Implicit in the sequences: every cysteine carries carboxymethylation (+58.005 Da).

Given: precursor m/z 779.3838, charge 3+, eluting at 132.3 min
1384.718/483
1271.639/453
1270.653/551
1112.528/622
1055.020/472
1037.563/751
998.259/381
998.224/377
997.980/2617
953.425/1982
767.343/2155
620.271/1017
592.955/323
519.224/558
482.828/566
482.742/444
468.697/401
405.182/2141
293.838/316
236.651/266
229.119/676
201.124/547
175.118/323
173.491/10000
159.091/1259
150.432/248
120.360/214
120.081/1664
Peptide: LDLPNRPETSFLWFTNPCK, fairly high, 90%
PTMs: only the fixed ones
Calculated mass: 2335.1307 Da
Mass error: -0.5 ppm
Bonds covered: 8 of 18
Source protein: Myoferlin (MYOF, Q9NZM1)
Species: Homo sapiens
Fragment assignments: 120.08 [imm(F)]; 159.09 [imm(W)]; 201.12 [a2]; 229.12 [b2]; 405.18 [y3]; 468.70 [y7-NH3²⁺]; 519.22 [y4]; 620.27 [y5]; 767.34 [y6]; 953.43 [y7]; 997.98 [y16²⁺]; 1270.65 [b11]

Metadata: The sample was prepared from Homo sapiens. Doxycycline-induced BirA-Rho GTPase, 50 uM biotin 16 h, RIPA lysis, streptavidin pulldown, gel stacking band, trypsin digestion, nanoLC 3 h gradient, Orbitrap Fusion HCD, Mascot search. The sample: material: immortalized podocytes, streptavidin pulldown. Protein cleavage by trypsin. Tandem mass spectra were obtained on Orbitrap Fusion.